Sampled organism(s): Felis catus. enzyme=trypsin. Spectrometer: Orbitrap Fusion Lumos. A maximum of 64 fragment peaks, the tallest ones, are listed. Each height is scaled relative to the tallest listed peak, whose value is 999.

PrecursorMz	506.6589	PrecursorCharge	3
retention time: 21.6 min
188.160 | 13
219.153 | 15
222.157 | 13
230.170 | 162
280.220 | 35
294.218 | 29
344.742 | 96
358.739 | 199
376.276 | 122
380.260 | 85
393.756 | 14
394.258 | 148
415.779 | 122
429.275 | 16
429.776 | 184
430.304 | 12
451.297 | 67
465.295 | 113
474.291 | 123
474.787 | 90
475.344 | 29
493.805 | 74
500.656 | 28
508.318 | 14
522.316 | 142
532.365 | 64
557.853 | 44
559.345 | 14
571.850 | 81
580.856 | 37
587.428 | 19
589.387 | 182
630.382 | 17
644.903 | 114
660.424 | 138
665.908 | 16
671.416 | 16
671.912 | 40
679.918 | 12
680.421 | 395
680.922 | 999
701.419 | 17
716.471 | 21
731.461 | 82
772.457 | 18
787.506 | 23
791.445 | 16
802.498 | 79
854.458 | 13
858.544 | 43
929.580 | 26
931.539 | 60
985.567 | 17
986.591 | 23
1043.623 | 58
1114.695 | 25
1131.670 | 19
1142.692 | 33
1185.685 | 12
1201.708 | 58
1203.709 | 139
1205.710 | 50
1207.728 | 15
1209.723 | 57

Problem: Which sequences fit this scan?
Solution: [TMT6plex]-K[TMT6plex]EAAAGGVK[TMT6plex] (confidence 0.99)

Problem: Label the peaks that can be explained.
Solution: y1 376.276; y2 475.344; y3 532.365; y4 589.387; y5 660.424; y6 731.461; y7 802.498; y8 931.539; b1 587.428; b1(2+) 294.218; b2 716.471; b2(2+) 358.739; b3 787.506; b3(2+) 394.258; b4 858.544; b4(2+) 429.776; b5 929.580; b5(2+) 465.295; b6(2+) 493.805; b7 1043.623; b7(2+) 522.316; b8 1142.692; b8(2+) 571.850; a8 1114.695; p-18(3+) 500.656; tag ion 230.170

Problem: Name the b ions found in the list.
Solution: b1, b2, b3, b4, b5, b6, b7 and b8.

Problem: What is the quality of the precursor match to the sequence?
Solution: That is an error of +0.2 ppm, since the calculated m/z is 506.6588.

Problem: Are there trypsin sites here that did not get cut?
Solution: Cleavage did not occur after K1; the total is 1.

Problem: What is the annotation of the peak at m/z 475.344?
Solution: The peak at m/z 475.344 comes from y2, that is, the last 2 residues (VK), charge 1+.